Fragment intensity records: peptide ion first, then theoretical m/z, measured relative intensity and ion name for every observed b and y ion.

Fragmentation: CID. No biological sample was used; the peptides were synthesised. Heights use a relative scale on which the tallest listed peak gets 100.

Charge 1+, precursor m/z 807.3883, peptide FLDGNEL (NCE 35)
261.160 3 b2
376.187 10 b3
432.209 4 y4
433.208 2 b4
547.251 40 b5
676.294 100 b6

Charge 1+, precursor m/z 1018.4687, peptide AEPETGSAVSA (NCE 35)
491.246 1 y6
585.251 3 b6
592.294 7 y7
672.284 4 b7
743.321 22 b8
818.389 70 y9
842.389 100 b9
929.421 34 b10

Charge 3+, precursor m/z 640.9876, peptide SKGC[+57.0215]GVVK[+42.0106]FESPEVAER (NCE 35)
216.134 5 b2
217.097 1 b4²⁺
295.142 1 b6²⁺
302.158 2 y5²⁺
304.162 7 y2
344.676 3 b7²⁺
350.685 35 y6²⁺
375.199 21 y3
394.201 22 y7²⁺
429.729 32 b8²⁺
433.186 6 b4
458.722 4 y8²⁺
474.267 18 y4
490.208 5 b5
503.263 22 b9²⁺
532.256 22 y9²⁺
567.784 44 b10²⁺
589.276 28 b6
603.310 24 y5
611.300 85 b11²⁺
617.309 44 y10²⁺
659.827 4 b12²⁺
666.843 11 y11²⁺
688.345 24 b7
700.362 100 y6
716.378 3 y12²⁺
724.348 6 b13²⁺
744.888 3 y13²⁺
773.882 7 b14²⁺
787.394 81 y7
809.401 15 b15²⁺
853.414 7 y15²⁺
858.450 30 b8
873.922 12 b16²⁺
916.437 35 y8
917.462 15 y16²⁺
1005.519 8 b9
1063.505 33 y9
1134.561 16 b10
1221.593 11 b11

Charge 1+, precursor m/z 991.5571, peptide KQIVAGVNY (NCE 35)
370.245 3 b3
395.193 3 y3
452.214 9 y4
469.313 18 b4
523.251 8 y5
540.350 24 b5
597.372 12 b6
622.320 9 y6
696.440 100 b7
735.404 7 y7
810.483 50 b8
863.462 6 y8

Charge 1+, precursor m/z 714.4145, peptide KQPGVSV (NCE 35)
257.161 2 b2
458.261 100 y5
510.303 9 b5
586.320 8 y6
597.336 15 b6

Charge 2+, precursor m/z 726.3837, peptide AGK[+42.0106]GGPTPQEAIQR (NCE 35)
299.171 18 b3
303.178 12 y2
356.193 6 b4
413.214 12 b5
416.262 12 y3
421.230 2 y7²⁺
483.238 1 b10²⁺
487.299 17 y4
510.267 1 b6
520.280 1 y9²⁺
548.791 4 y10²⁺
575.299 6 b12²⁺
577.302 4 y11²⁺
611.315 26 b7
616.341 10 y5
662.354 26 y12²⁺
690.865 7 y13²⁺
708.367 4 b8
744.400 2 y6
836.426 6 b9
841.453 100 y7
942.500 4 y8
965.469 9 b10
1036.506 8 b11
1039.553 48 y9
1096.575 30 y10
1149.590 16 b12
1153.596 54 y11
1277.648 12 b13

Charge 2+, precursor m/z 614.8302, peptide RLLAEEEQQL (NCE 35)
260.160 7 y2
270.192 2 b2
383.277 10 b3
388.219 3 y3
421.224 7 b7²⁺
454.314 12 b4
485.254 18 b8²⁺
517.262 3 y4
549.283 100 b9²⁺
583.356 25 b5
646.304 6 y5
712.399 15 b6
775.347 4 y6
841.441 18 b7
846.384 5 y7
959.468 2 y8
969.500 27 b8
1097.559 4 b9